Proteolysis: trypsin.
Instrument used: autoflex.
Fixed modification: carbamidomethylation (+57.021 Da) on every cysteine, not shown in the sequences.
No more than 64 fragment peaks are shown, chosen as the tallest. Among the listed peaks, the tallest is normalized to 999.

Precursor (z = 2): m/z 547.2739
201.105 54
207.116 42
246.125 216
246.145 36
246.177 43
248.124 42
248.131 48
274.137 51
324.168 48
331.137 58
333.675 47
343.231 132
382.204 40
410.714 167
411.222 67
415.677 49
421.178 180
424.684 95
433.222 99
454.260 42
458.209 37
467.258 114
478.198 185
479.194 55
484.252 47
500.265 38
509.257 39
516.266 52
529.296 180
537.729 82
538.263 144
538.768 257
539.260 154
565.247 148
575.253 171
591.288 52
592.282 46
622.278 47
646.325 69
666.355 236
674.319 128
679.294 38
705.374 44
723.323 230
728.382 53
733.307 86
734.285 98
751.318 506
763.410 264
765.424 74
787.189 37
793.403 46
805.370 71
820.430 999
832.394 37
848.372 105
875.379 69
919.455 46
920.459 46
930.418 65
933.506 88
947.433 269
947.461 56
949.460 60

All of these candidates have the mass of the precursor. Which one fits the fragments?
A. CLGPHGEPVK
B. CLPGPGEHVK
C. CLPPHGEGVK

A, which is CLGPHGEPVK. The counts of b and y ions that match are 17 for A, 9 for B and 8 for C.

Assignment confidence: 99%
Fragment matches: 246.125 (a2), 246.177 (y2), 331.137 (b3), 333.675 (y6++), 343.231 (y3), 382.204 (y7++), 410.714 (y8++), 415.677 (b8-H2O++), 421.178 (PHGE internal), 424.684 (b8++), 454.260 (y4-H2O), 467.258 (y9++), 529.296 (y5), 538.263 (prec-H2O++), 538.768 (prec-NH3++), 565.247 (b5), 622.278 (b6), 666.355 (y6), 723.323 (a7), 733.307 (b7-H2O), 751.318 (b7), 763.410 (y7), 820.430 (y8), 848.372 (b8), 933.506 (y9), 947.433 (b9)